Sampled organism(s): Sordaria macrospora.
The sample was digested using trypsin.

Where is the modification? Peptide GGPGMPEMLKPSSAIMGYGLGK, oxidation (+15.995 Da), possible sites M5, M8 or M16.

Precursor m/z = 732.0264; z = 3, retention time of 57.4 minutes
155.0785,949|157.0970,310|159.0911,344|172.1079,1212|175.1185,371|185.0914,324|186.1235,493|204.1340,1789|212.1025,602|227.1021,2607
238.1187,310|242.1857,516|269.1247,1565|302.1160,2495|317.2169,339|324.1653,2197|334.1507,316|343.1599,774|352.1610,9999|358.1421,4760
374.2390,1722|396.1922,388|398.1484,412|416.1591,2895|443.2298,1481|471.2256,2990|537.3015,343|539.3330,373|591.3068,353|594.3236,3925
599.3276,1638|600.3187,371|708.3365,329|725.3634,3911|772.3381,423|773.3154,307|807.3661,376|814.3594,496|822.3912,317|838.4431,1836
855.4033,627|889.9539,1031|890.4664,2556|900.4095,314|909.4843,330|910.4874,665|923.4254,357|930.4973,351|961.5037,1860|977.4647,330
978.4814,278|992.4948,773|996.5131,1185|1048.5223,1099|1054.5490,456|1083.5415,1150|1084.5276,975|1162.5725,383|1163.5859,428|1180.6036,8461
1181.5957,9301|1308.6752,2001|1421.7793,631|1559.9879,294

Putting the modification on M5 matches b5 at 416.1591 and y17²⁺ at 889.9539; putting it on M8 does not. The site that agrees with b5 at 416.1591, y7 at 725.3634 and y12 at 1180.6036 is M5 and not M16. The residue carrying it is M5: GGPGM[Oxidation]PEMLKPSSAIMGYGLGK.

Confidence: 99%
Peak identities: y2-H2O (186.12) | y2 (204.13) | b3 (212.10) | b4 (269.12) | int PGM[Oxidation] (302.12) | y3 (317.22) | int PSSA (343.16) | b5-CH4SO (352.16) | int PEM (358.14) | y4 (374.24) | b5-H2O (398.15) | b5 (416.16) | int PEML (471.23) | y5 (537.30) | y6 (594.32) | y7-NH3 (708.34) | y7 (725.36) | y8 (838.44) | y17²⁺ (889.95) | y9 (909.48) | y10 (996.51) | y11 (1083.54) | y12 (1180.60) | y14 (1421.78)